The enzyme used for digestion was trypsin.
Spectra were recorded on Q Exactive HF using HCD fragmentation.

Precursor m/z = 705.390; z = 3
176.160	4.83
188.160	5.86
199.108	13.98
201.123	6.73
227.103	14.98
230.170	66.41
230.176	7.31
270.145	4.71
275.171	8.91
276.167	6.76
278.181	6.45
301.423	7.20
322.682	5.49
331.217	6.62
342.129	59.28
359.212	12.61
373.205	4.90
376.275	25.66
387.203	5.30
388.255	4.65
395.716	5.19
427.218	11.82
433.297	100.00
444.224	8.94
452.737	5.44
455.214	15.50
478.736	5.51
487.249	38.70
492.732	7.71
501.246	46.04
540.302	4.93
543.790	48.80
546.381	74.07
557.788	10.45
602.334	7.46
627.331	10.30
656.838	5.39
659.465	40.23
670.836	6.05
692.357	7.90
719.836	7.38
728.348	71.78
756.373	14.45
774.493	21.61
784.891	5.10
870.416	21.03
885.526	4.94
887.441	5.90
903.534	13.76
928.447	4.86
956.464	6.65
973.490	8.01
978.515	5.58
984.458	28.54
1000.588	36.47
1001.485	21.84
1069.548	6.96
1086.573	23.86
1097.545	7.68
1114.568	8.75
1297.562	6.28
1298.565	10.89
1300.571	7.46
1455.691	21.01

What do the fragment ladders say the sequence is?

Precursor at m/z 705.390 and 3+, hence neutral mass 2113.148 Da.

The y-ion series, read from the C-terminus, with a start of 19.018 (water plus a proton):
y1 376.275: +357.257 = K(+229.16)
y2 433.297: +57.022 = G
y3 546.381: +113.084 = L/I
y4 659.465: +113.084 = L/I
y5 774.493: +115.028 = D
y6 903.534: +129.041 = E
y7 1000.588: +97.054 = P
What remains between the final y ion and the whole peptide (MH+)? 1113.57 = a stretch that the mass alone does not identify

b ions: N-terminus first, starting mass one proton (1.007):
b1 359.212: +358.205 = E with the terminal +229.16
b? 887.441: +528.229 = a stretch that the mass alone does not identify
b? 1001.485: +114.044 = N
b? 1114.568: +113.083 = L/I
b? 1455.691: +341.123 = a stretch that the mass alone does not identify

Sequence with mass gaps: (tmt)-E(528.229 Da)NLPEDLLGK(tmt). Mass does not tell L from I, so L stands for either.

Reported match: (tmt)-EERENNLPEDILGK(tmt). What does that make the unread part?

528.229 = EREN (calculated 528.229)
The peptide's calculated mass is 2113.142 Da.

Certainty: 0.99
Explained peaks:
* 199.108 = int(PE-CO)
* 227.103 = int(PE)
* 230.170 = tag ion
* 322.682 = b3++
* 331.217 = a1
* 342.129 = int(PED)
* 359.212 = b1
* 376.275 = y1
* 387.203 = b4++
* 433.297 = y2
* 444.224 = b5++
* 455.214 = int(LPED)
* 492.732 = b6-NH3++
* 501.246 = b6++
* 546.381 = y3
* 557.788 = b7++
* 627.331 = b3-NH3
* 659.465 = y4
* 670.836 = b9++
* 719.836 = b10-NH3++
* 728.348 = b10++
* 756.373 = b4-NH3
* 774.493 = y5
* 784.891 = b11++
* 870.416 = b5-NH3
* 885.526 = y6-H2O
* 887.441 = b5
* 903.534 = y6
* 973.490 = a6
* 984.458 = b6-NH3
* 1000.588 = y7
* 1001.485 = b6
* 1086.573 = a7
* 1097.545 = b7-NH3
* 1114.568 = b7
* 1455.691 = b10